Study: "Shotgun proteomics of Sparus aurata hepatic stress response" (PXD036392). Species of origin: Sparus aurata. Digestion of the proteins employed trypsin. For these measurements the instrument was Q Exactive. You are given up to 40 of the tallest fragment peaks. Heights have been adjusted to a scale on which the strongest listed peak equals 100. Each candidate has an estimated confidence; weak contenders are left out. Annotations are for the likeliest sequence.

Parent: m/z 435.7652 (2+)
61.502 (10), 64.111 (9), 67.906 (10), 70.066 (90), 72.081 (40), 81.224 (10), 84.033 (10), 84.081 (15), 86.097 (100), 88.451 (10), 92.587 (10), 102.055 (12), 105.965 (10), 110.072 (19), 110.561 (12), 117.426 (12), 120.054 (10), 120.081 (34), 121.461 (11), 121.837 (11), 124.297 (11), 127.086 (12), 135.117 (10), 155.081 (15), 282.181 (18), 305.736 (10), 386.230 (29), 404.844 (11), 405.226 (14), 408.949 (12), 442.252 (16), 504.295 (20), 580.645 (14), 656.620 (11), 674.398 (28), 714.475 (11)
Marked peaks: y3 +VMR (405.226) | y4 +V (504.295) | y6 +GL (674.398) | y7 2+ +P (386.230) | PG-CO internal (127.086) | PG internal (155.081) | immonium P (70.066) | immonium V (72.081) | immonium L/I (86.097)
Peptide call: VPGLVVMR
Estimated confidence: 98%
Modifications: none; Calculated mass: 869.5157 Da; Explained intensity: 51%; Bond coverage: 4 of 7; Protein: Phytanoyl-CoA dioxygenase, peroxisomal (PHYH, A0A671XLR8); Order not shown by the fragments: G3-L4, V6-R8